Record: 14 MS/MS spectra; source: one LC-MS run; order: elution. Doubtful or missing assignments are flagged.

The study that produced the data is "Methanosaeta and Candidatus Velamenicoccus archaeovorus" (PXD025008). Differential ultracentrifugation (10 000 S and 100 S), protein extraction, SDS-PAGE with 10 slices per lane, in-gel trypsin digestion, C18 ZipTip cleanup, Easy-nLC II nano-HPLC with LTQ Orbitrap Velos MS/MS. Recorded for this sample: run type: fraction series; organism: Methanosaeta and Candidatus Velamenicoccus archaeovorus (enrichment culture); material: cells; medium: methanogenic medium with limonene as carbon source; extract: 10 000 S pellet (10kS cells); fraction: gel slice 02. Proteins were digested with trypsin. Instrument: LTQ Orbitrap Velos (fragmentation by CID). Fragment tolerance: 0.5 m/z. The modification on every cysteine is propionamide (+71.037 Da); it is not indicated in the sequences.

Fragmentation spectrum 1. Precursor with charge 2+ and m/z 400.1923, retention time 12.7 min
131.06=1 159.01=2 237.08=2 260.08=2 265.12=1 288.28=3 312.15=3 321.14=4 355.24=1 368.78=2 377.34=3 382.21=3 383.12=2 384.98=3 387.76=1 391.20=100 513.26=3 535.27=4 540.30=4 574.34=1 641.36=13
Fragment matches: 377.34 (y3), 540.30 (y4), 641.36 (y5), 321.14 (y5++), 312.15 (y5-H2O++), 391.20 (precursor-H2O++)
Candidates:
#1 SATYMAR 0.60

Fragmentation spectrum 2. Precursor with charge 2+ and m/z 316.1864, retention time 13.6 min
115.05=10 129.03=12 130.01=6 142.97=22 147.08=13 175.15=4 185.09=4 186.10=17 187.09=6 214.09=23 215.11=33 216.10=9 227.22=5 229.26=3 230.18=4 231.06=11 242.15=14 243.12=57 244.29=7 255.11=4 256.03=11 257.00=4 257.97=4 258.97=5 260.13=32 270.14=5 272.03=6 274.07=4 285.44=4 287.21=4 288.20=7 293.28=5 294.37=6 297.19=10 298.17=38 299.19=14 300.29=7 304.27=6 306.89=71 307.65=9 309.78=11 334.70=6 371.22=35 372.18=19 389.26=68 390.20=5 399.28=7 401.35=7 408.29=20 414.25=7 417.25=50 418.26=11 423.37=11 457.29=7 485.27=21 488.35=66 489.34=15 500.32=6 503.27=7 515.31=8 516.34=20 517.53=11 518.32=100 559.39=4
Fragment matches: none
Candidates: unassigned

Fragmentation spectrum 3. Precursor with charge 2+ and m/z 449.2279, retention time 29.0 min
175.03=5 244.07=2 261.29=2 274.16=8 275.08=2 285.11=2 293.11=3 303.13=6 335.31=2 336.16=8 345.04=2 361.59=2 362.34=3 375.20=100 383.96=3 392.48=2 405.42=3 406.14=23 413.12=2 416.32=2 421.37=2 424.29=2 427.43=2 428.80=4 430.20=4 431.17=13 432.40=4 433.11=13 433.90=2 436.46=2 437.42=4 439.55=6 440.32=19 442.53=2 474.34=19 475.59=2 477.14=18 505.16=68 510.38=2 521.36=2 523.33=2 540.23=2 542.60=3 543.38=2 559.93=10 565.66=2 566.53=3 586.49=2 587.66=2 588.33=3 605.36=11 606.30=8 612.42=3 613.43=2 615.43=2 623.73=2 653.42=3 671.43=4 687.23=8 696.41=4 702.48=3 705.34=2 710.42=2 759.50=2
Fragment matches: 175.03 (y1), 274.16 (y2), 375.20 (y3), 474.34 (y4), 605.36 (y5), 303.13 (y5++), 293.11 (b2), 588.33 (y5-NH3), 406.14 (b3-H2O), 505.16 (b4-H2O), 705.34 (b6-H2O), 440.32 (precursor-H2O++)
Candidates:
#1 EYMVTVR 0.85
Calculated monoisotopic mass: 896.4426 Da

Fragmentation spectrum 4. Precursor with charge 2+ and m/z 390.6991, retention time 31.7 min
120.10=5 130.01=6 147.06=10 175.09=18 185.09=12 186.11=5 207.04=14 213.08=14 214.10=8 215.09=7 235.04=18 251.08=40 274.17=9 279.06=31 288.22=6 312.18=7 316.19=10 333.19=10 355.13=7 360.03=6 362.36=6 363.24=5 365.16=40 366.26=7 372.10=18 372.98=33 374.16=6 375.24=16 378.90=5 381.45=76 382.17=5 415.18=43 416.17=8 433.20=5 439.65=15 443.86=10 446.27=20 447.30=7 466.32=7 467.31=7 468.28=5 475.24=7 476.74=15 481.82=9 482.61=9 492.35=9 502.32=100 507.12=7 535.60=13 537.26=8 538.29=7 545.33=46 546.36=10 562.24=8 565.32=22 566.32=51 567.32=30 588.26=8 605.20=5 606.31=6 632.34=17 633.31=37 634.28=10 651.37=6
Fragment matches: none
Candidates: not identified

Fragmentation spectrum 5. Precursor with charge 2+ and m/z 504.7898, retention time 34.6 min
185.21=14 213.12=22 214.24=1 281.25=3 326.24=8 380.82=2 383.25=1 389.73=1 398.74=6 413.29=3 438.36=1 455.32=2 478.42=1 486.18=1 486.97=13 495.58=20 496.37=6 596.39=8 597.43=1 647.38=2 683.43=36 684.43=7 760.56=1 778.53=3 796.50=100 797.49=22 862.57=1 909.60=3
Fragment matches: none
Candidates: no peptide assigned

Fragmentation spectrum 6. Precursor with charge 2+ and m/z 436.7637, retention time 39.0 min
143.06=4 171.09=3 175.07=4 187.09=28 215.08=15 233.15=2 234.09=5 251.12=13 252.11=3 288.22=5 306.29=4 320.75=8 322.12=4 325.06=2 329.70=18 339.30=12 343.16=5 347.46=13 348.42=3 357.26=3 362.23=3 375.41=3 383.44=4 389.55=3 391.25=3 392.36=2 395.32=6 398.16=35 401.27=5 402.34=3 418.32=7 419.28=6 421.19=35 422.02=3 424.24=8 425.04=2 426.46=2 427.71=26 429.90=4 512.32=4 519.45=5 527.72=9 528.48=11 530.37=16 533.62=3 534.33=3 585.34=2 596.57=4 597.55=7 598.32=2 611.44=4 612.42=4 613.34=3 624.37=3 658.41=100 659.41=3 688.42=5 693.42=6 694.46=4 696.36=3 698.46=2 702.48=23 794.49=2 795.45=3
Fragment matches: 175.07 (y1), 288.22 (y2), 401.27 (y3), 530.37 (y4), 658.41 (y5), 329.70 (y5++), 215.08 (b2), 343.16 (b3), 585.34 (b5), 698.46 (b6), 512.32 (y4-H2O), 320.75 (y5-H2O++), 187.09 (a2), 427.71 (precursor-H2O++), 659.41 (y5 isotope)
Candidates:
#1 TIQELLR 0.75

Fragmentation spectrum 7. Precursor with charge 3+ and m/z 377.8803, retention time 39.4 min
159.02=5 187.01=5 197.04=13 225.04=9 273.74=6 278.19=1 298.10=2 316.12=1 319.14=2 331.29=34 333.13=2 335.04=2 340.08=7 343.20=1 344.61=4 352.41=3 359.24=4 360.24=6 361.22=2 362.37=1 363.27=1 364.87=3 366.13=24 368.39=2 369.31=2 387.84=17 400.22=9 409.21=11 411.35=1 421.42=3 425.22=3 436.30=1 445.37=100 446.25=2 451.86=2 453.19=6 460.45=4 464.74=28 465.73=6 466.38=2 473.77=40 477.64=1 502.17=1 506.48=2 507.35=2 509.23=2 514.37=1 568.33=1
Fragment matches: none
Candidates: unidentified

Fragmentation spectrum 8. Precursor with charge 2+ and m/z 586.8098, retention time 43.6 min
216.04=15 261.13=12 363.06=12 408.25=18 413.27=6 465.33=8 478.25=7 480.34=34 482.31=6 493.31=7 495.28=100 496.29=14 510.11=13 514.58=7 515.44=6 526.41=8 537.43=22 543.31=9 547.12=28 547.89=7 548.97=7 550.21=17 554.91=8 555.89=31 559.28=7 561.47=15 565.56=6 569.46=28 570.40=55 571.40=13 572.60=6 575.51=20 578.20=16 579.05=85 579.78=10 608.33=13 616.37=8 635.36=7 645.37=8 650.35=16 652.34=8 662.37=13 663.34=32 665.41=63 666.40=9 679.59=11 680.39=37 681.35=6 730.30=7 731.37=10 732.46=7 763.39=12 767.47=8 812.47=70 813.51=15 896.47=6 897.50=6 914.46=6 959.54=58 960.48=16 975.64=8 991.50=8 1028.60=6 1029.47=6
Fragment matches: none
Candidates: unassigned

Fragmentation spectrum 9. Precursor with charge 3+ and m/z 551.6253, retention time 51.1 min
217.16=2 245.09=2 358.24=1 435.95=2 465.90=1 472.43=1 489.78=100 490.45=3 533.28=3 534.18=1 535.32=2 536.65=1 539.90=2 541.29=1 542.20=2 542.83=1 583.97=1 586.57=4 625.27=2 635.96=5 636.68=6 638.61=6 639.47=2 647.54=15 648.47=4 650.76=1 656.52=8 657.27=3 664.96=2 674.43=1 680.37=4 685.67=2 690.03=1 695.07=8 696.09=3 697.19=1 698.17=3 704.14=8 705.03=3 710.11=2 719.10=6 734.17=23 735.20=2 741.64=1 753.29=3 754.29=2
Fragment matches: 489.78 (y5), 586.57 (y6), 217.16 (b2)
Candidates:
#1 ESDRIPSPQGPISAAK 0.40

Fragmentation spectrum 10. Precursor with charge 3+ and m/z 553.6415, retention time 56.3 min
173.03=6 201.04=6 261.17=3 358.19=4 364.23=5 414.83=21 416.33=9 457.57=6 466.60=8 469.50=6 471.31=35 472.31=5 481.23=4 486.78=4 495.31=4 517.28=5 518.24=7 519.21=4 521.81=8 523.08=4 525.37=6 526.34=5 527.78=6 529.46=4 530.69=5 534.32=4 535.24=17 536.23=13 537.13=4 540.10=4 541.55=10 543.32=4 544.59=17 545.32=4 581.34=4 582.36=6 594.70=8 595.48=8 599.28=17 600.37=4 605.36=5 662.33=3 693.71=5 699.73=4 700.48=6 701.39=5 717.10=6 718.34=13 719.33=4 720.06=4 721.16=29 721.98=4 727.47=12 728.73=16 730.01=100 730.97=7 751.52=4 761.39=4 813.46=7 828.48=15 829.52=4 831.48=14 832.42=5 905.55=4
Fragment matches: 727.47 (y6), 173.03 (b2), 535.24 (y9-NH3++ or y9-H2O++)
Candidates:
#1 ATVTSLDPFEKPVVR 0.45

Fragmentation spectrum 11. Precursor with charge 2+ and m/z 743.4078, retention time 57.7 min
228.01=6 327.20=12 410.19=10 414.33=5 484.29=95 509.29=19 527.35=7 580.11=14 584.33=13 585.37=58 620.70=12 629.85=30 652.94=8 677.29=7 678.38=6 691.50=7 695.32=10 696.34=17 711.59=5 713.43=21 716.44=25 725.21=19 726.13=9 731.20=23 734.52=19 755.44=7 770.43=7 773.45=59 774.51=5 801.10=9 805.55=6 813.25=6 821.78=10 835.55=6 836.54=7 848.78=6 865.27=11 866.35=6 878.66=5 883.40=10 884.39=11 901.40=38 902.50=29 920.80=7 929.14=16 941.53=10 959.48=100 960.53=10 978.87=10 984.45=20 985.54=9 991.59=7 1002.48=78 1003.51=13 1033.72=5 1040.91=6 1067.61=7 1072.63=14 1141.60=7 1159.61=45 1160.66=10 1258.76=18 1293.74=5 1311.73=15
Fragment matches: none
Candidates: not identified

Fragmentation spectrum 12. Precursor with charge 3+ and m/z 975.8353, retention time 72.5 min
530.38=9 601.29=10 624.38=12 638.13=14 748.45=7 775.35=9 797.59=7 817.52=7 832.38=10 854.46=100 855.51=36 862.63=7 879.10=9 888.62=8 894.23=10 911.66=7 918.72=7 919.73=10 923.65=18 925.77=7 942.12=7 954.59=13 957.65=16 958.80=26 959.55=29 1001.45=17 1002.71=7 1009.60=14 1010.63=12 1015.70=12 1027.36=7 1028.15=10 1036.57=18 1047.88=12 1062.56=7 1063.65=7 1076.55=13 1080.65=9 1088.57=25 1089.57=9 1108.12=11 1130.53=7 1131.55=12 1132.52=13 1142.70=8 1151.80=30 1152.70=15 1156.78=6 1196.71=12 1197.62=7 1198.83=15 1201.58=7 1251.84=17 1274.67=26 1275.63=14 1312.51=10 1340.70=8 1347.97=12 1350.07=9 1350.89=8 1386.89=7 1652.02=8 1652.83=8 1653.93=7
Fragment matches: none
Candidates: unidentified

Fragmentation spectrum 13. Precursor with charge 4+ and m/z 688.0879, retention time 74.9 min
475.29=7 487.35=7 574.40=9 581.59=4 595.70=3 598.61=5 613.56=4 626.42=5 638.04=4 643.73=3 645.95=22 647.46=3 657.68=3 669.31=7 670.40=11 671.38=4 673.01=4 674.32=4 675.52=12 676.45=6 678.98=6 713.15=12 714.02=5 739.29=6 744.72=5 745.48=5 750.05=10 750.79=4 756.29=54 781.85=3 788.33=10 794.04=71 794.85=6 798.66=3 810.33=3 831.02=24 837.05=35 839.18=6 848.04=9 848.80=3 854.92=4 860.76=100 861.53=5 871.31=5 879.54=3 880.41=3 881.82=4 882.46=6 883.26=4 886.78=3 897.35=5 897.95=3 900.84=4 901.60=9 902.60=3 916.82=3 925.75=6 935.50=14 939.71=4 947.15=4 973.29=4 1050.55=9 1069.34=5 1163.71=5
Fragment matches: 674.32 (y6), 973.29 (y9), 848.04 (y16++), 947.15 (y18++), 756.29 (y21+++), 794.04 (y22+++), 837.05 (y23+++), 860.76 (y24+++), 713.15 (y20+++ or y13++)
Candidates:
#1 GLAELEDEVVVVAHDLSPSDTASMHK 0.85
Calculated monoisotopic mass: 2748.3276 Da

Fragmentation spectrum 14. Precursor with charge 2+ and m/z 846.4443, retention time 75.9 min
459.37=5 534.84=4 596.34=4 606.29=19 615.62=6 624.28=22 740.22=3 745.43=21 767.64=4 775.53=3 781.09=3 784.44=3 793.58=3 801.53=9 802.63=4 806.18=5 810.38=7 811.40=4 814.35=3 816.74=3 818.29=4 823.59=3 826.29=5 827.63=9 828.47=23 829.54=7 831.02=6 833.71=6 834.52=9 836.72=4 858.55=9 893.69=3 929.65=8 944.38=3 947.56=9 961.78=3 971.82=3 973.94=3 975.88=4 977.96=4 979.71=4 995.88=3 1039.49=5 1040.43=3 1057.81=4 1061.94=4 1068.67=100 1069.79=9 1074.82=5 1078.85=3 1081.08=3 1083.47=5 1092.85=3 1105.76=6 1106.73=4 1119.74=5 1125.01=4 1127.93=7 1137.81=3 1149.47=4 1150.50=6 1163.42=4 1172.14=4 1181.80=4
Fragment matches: 745.43 (y7), 858.55 (y8), 1068.67 (y10), 1181.80 (y11), 624.28 (b5), 834.52 (b7), 947.56 (b8), 606.29 (b5-H2O), 929.65 (b8-H2O), 596.34 (a5), 1069.79 (y10 isotope)
Candidates:
#1 TFDFLPILPDMLGGR 0.90
Calculated monoisotopic mass: 1690.8753 Da